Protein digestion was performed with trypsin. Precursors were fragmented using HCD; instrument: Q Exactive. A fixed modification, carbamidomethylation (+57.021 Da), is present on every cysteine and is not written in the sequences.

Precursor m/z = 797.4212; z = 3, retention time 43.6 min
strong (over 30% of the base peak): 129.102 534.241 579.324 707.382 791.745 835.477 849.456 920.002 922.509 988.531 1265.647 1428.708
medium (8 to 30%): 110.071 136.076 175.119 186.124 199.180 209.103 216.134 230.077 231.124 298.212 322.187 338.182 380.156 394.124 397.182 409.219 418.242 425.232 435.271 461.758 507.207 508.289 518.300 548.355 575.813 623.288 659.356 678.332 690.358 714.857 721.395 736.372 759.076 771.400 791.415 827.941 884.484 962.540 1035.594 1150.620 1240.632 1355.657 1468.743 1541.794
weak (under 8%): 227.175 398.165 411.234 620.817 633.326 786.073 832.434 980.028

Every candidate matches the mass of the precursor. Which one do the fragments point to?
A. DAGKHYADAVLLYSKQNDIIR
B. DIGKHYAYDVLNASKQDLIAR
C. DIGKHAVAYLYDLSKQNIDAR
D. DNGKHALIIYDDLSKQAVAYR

D, DNGKHALIIYDDLSKQAVAYR. Ion matches (b and y): 1 for A, 1 for B, 2 for C and 35 for D.

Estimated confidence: very high
Matched peaks: 110.071 = immonium H | 136.076 = immonium Y | 175.119 = y1 | 186.124 = internal GK | 199.180 = internal LI-CO | 209.103 = internal HA | 216.134 = internal SK | 227.175 = internal LI | 230.077 = b2 | 298.212 = internal ALI | 322.187 = internal HAL | 338.182 = y2 | 394.124 = internal YDD | 397.182 = b4-H2O | 398.165 = b4-NH3 | 409.219 = y3 | 418.242 = y7++ | 425.232 = b8++ | 435.271 = internal HALI | 461.758 = y8++ | 507.207 = internal IYDD | 508.289 = y4 | 518.300 = y9++ | 534.241 = b5-H2O | 575.813 = y10++ | 579.324 = y5 | 620.817 = b11++ | 623.288 = b6 | 633.326 = y11++ | 678.332 = b12++ | 690.358 = y6-NH3 | 707.382 = y6 | 714.857 = y12++ | 736.372 = b7 | 759.076 = y20+++ | 771.400 = y13++ | 791.415 = parent-H2O+++ | 791.745 = parent-NH3+++ | 827.941 = y14++ | 832.434 = b8-NH3 | 835.477 = y7 | 849.456 = b8 | 884.484 = y15++ | 920.002 = y16++ | 922.509 = y8 | 962.540 = b9 | 988.531 = y17++ | 1035.594 = y9 | 1150.620 = y10 | 1240.632 = b11 | 1265.647 = y11 | 1355.657 = b12 | 1428.708 = y12 | 1468.743 = b13 | 1541.794 = y13